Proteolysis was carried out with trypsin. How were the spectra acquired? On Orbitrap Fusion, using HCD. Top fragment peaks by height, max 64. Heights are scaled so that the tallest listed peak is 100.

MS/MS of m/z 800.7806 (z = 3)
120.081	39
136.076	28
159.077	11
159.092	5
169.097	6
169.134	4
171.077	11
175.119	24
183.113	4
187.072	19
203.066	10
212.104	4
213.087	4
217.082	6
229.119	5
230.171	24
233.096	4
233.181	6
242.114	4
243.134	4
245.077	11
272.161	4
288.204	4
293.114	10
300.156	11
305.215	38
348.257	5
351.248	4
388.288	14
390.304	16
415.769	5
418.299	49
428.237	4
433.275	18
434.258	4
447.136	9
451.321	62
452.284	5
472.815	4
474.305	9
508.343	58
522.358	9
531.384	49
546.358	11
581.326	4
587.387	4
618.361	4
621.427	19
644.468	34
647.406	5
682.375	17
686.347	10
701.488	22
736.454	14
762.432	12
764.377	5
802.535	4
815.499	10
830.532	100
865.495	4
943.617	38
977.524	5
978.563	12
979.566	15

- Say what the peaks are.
  159.08 [SA internal] | 187.07 [GE internal] | 203.07 [SD internal] | 217.08 [DE-CO internal] | 229.12 [DL internal] | 233.10 [MT internal] | 243.13 [EL internal] | 245.08 [DE internal] | 300.16 [IGE internal] | 305.22 [tag ion] | 390.30 [a1] | 418.30 [b1] | 447.14 [SDED internal] | 451.32 [y1] | 508.34 [y2] | 531.38 [b2] | 621.43 [y3] | 644.47 [b3] | 701.49 [b4] | 736.45 [y4] | 802.54 [a5] | 830.53 [b5] | 865.50 [y5] | 943.62 [b6]

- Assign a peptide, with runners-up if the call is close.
  1. [+304.2071]-ILIGELMTSASDEDLGK[+304.2071] (0.99)

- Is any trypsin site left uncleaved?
  No missed sites.